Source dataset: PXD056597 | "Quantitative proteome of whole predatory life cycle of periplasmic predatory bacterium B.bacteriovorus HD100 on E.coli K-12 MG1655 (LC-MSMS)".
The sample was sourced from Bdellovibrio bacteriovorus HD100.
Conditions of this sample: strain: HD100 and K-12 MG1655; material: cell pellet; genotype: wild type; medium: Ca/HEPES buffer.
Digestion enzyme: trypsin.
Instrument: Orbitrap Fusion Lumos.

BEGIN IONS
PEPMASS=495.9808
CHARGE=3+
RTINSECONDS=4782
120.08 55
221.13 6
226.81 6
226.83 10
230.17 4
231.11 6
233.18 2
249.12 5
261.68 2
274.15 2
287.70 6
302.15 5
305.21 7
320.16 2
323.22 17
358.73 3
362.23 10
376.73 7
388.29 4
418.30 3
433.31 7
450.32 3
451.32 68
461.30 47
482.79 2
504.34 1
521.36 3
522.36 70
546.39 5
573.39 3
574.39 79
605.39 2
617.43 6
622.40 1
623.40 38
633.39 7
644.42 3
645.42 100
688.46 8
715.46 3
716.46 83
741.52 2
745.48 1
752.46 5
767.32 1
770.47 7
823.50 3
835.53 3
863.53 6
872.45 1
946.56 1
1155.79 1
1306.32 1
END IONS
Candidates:
- (tmtpro)-GVLAAFTAK(tmtpro) - 99%
Molecular formula: C57[13C]14H118N12[15N]4O17
Monoisotopic mass: 1484.9212 Da
Precursor error: -0.4 ppm
Organism: Bdellovibrio bacteriovorus
Neutral mass: 1484.921 Da
Ion assignments: 645.42 is b(4); 716.46 is b(5); 574.39 is b(3); 522.36 is y(2); 451.32 is y(1); 120.08 is imm(F); 461.30 is b(2); 623.40 is y(3); 362.23 is b(1); 688.46 is a(5); 433.31 is a(2); 305.21 is intact tag; 376.73 is y(4)-18^2+; 770.47 is y(4); 231.11 is internal FT-18; 617.43 is a(4); 221.13 is internal FT-28; 863.53 is b(6); 249.12 is internal FT; 302.15 is internal AFT-18; 752.46 is y(4)-18; 546.39 is a(3); 835.53 is a(6); 823.50 is y(5)-18; 320.16 is internal AFT; 605.39 is y(3)-18; 261.68 is y(2)^2+; 946.56 is b(7)-18; 504.34 is y(2)-18